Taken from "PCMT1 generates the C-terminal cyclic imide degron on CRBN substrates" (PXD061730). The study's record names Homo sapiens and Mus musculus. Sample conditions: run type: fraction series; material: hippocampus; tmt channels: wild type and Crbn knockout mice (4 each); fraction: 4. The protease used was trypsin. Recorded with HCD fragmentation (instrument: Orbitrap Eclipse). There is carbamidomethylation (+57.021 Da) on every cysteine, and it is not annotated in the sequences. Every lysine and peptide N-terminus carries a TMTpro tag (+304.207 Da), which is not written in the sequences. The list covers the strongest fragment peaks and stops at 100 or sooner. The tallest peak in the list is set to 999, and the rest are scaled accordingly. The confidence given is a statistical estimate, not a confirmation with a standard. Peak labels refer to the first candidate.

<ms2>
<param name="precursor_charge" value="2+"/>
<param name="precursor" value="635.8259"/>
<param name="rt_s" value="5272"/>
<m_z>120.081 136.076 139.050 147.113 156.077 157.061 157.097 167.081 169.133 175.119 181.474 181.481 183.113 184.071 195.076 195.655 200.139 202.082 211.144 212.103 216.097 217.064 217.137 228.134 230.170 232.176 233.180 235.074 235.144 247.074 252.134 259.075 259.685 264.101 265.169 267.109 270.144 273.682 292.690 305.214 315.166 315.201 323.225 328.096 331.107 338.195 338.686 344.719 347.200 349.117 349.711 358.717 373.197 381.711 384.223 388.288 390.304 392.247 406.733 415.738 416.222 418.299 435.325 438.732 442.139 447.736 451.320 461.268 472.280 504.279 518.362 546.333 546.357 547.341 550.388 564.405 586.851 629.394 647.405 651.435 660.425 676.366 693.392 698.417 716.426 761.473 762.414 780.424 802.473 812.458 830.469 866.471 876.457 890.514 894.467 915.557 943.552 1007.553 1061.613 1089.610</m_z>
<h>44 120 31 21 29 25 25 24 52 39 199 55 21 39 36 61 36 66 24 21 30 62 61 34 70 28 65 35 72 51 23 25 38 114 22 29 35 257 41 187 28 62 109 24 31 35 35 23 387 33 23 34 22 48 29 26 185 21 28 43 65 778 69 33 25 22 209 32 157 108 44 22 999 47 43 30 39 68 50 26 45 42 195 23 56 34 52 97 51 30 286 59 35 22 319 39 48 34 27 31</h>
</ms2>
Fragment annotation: 264.101 -> y2; 418.299 -> b1; 546.357 -> b2; 693.392 -> b3; 780.424 -> b4; 894.467 -> b5; 1007.553 -> b6; 247.074 -> y2-NH3; 629.394 -> b3-CH4SO; 676.366 -> b3-NH3; 716.426 -> b4-CH4SO; 762.414 -> b4-H2O; 830.469 -> b5-CH4SO; 876.457 -> b5-H2O; 943.552 -> b6-CH4SO; 390.304 -> a1; 518.362 -> a2; 866.471 -> a5; 315.166 -> internal-SNL; 331.107 -> internal-M[Oxidation]SN-H2O; 349.117 -> internal-M[Oxidation]SN; 305.214 -> tag ion
Top hit: IQM[Oxidation]SNLMN
Estimated probability: 99%
Also possible: n/a
Modified residues: oxidation on M3; Molecular formula: C46[13C]7H92N12[15N]2O17S2; Calculated monoisotopic mass: 1269.6382 Da; Precursor mass error: -0.7 ppm; Explained intensity: 48%; Cleavages seen: 6 of 7; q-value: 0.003; Specificity: one end was not made by the enzyme; Order not shown by the fragments: M7-N8